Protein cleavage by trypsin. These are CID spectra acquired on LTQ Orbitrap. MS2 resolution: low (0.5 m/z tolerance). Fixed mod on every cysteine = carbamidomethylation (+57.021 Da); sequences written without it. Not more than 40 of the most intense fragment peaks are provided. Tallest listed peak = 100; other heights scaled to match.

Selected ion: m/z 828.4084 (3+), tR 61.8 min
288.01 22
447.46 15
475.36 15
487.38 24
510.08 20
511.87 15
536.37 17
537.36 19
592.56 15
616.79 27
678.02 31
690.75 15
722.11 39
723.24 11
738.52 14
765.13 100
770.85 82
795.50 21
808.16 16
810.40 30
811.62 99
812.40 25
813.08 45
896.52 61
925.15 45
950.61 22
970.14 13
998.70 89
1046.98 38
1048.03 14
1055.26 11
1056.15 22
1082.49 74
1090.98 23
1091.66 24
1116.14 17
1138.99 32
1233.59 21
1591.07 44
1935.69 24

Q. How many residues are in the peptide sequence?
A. Peptide length = 21 residues.

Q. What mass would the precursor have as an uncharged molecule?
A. It is 2482.203 Da, since (m/z − 1.00728) × 3 gives that value.

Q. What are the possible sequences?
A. (ac)-MEANGFGLQNFPELKNDTFLR
Estimated confidence: 0.99

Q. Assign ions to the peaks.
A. 288.01 y2, 447.46 y7++, 536.37 y4, 616.79 y10++, 690.75 y11++, 765.13 y6, 770.85 y20+++, 795.50 b14++, 811.62 y13++, 896.52 y15++, 970.14 y16++, 998.70 y17++, 1055.26 y18++, 1090.98 y19++